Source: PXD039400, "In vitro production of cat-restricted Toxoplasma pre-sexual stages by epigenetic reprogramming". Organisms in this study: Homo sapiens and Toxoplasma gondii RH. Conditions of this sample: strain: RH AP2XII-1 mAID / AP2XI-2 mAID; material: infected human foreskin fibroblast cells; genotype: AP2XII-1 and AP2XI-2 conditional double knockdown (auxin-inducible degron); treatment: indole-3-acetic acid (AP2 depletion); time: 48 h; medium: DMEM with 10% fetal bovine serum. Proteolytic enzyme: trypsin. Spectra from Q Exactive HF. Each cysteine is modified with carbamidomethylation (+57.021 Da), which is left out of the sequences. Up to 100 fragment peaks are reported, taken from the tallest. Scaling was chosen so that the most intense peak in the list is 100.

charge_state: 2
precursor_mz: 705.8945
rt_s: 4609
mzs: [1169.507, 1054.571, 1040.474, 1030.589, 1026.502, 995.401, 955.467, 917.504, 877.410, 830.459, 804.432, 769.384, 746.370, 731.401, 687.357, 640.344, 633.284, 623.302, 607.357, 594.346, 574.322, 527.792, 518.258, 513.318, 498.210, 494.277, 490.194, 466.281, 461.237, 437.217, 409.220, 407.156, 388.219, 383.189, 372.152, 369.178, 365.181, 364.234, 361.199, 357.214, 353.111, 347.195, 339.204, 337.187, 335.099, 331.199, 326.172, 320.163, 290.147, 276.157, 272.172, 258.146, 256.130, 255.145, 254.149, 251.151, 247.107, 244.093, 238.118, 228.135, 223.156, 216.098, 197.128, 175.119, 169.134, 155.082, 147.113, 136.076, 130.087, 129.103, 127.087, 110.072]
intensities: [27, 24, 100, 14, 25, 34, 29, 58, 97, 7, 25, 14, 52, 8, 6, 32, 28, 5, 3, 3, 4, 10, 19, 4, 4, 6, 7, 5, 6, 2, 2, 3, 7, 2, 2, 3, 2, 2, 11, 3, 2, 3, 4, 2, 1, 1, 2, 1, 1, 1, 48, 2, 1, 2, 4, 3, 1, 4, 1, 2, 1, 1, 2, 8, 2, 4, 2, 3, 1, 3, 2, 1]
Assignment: DKLHLVMINAEK
Confidence in the match: 99%
Next best: none close
Elemental formula: C62H107N17O18S; Calculated mass: 1409.7701 Da; Bonds covered: 8 of 11; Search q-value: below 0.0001; From protein: Putative thioredoxin (BN1205_038570, B6KPH1); Protein positions: 190-201; Taxon: Toxoplasma gondii
Matched peaks: y1 147.113, y2 276.157, y3 347.195, y4 461.237, y5 574.322, y7 804.432, y8 917.504, y9 1054.571, y9(2+) 527.792, b3 357.214, b4 494.277, b5 607.357, y1-18 129.103, y1-17 130.087, y2-18 258.146, y6-18 687.357, b3-18 339.204, a4 466.281, H immonium 110.072
Probably mixed in: GPVEAWEPGVDPR (2+, m/z 704.85): b2 155.082, y1 175.119, b3 254.149, y2 272.172, y6 640.344, y7 769.384, y8 955.467, y9 1026.502